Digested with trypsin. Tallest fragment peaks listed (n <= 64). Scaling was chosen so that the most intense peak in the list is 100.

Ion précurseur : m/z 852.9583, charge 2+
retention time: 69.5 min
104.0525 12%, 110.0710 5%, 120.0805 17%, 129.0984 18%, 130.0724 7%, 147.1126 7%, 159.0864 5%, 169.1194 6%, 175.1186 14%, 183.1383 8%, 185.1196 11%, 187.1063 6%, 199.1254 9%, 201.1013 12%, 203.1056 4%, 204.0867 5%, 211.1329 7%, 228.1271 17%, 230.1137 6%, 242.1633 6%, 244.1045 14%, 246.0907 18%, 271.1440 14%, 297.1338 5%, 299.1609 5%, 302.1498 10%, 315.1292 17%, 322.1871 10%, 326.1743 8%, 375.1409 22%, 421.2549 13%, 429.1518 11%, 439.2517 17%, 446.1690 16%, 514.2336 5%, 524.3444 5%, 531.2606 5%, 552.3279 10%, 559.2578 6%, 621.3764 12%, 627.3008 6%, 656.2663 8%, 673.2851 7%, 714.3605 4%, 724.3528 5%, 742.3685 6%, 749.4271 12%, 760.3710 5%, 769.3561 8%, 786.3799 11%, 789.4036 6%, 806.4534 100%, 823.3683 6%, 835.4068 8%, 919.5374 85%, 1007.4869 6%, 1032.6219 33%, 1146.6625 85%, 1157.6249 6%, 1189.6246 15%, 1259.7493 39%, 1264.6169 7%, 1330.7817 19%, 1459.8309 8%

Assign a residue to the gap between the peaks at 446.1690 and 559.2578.
The spacing of 113.0888 matches leucine or isoleucine (L/I), whose residue mass is 113.0841.

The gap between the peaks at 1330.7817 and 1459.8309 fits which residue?
The match is glutamate (E): gap 129.0492, residue mass 129.0426.

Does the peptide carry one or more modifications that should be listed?
Nope.

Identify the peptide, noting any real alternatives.
MNEALNLLGQSIVFR (99%)

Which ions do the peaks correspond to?
175.12 y1 +R, 322.19 y2 +F, 421.25 y3 +V, 621.38 y5 +SI, 749.43 y6 +Q, 806.45 y7 +G, 919.54 y8 +L, 1032.62 y9 +L, 1146.66 y10 +N, 1259.75 y11 +L, 1330.78 y12 +A, 1459.83 y13 +E, 246.09 b2 +MN, 446.17 b4 +EA, 559.26 b5 +L, 786.38 b7 +NL, 656.27 b6-17, 769.36 b7-17, 531.26 a5, 315.13 internal NEA, 104.05 immonium M, 120.08 immonium F